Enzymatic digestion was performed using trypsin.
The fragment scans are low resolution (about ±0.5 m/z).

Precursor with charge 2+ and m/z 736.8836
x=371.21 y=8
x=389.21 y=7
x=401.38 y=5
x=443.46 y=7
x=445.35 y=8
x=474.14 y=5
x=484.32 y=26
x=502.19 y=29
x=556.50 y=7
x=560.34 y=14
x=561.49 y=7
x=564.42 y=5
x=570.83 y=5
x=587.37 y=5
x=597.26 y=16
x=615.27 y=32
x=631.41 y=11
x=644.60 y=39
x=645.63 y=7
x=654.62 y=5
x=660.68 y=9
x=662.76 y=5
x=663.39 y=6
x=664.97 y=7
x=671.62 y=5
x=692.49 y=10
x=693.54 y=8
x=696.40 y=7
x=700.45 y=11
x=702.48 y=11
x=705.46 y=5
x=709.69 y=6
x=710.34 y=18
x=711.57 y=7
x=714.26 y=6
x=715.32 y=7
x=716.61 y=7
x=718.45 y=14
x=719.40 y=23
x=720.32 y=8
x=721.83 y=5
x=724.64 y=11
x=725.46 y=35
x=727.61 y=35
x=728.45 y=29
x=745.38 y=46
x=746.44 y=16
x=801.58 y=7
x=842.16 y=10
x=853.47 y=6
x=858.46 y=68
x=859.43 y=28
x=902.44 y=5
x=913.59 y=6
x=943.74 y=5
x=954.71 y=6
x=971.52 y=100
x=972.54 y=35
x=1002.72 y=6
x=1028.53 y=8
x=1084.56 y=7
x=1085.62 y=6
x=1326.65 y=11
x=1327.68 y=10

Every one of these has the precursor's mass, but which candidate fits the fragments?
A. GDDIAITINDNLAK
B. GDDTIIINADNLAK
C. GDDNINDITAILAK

Which one? B, GDDTIIINADNLAK.

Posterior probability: 99%
Assignments: 371.21 b4-H2O, 389.21 b4, 445.35 y4, 474.14 a5, 484.32 b5-H2O, 502.19 b5, 560.34 y5, 561.49 y5 M+1, 587.37 a6, 597.26 b6-H2O, 615.27 b6, 631.41 y6, 710.34 b7-H2O, 727.61 precursor-H2O(2+), 745.38 y7, 746.44 y7 M+1, 858.46 y8, 859.43 y8 M+1, 913.59 b9, 971.52 y9, 972.54 y9 M+1, 1028.53 b10, 1084.56 y10, 1085.62 y10 M+1, 1326.65 b13, 1327.68 b13 M+1